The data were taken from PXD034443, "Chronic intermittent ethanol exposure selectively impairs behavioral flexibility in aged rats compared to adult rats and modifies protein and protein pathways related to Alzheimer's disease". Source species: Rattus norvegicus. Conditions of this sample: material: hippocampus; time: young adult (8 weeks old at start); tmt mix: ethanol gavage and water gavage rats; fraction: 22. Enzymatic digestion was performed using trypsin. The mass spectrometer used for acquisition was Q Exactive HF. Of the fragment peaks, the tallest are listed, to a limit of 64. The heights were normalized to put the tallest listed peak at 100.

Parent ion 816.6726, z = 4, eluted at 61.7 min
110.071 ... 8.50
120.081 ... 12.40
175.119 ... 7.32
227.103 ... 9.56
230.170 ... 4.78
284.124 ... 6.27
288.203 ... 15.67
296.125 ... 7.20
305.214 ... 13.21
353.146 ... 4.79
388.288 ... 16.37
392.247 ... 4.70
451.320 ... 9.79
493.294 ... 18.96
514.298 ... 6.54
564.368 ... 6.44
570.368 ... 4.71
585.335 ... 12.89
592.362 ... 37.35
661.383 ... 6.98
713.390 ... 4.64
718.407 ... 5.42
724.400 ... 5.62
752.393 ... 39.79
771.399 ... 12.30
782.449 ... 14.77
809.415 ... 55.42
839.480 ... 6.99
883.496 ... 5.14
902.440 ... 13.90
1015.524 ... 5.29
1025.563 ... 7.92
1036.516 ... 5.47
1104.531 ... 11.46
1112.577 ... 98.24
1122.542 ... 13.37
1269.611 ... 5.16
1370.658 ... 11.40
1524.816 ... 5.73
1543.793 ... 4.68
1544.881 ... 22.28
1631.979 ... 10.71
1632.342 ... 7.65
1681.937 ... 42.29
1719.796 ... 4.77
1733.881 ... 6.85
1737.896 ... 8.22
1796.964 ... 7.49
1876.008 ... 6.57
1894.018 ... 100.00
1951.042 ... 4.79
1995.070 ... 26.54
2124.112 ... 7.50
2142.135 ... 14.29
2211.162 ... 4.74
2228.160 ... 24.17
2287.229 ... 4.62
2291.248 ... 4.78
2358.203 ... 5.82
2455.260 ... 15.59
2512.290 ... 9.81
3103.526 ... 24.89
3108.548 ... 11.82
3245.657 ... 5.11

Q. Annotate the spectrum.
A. 175.12 = y1 +R, 288.20 = y2 +L, 514.30 = y4 +PE, 585.34 = y5 +A, 771.40 = y7 +GE, 902.44 = y8 +M, 1015.52 = y9 +L, 1112.58 = y10 +P, 1544.88 = y11 +K[TMTpro], 1681.94 = y12 +H, 1796.96 = y13 +D, 1894.02 = y14 +P, 1995.07 = y15 +T, 2142.14 = y16 +F, 2358.20 = y18 +ES, 2455.26 = y19 +P, 2512.29 = y20 +G, 392.25 = b1 +[TMTpro]-S, 493.29 = b2 +T, 592.36 = b3 +V, 752.39 = b4 +C[Carbamidomethyl], 809.42 = b5 +G, 1122.54 = b8 +PES, 1269.61 = b9 +F, 1370.66 = b10 +T, 1719.80 = b13 +PDH, 1876.01 = y14-H2O, 2124.11 = y16-H2O, 2211.16 = y17-H2O, 1104.53 = b8-H2O, 564.37 = a3, 724.40 = a4, 1632.34 = precursor^2, 227.10 = internal PE, 284.12 = internal GPE, 570.37 = internal HK[TMTpro], 782.45 = internal PDHK[TMTpro], 110.07 = imm. H, 120.08 = imm. F, 305.21 = intact tag

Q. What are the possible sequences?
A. {"[TMTpro]-STVC[Carbamidomethyl]GPESFTPDHK[TMTpro]PLMGEAPELR": "near certain, 99%"}

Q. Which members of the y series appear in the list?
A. y1, y2, y4, y5, y7, y8, y9, y10, y11, y12, y13, y14, y15, y16, y18, y19 and y20.

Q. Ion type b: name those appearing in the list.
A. b1, b2, b3, b4, b5, b8, b9, b10 and b13.

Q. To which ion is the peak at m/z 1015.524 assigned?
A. Assignment for m/z 1015.524: y9, i.e. the last 9 residues (LMGEAPELR), charge 1+.

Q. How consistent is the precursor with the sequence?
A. The expected m/z is 816.6726, making the error 0.0 ppm.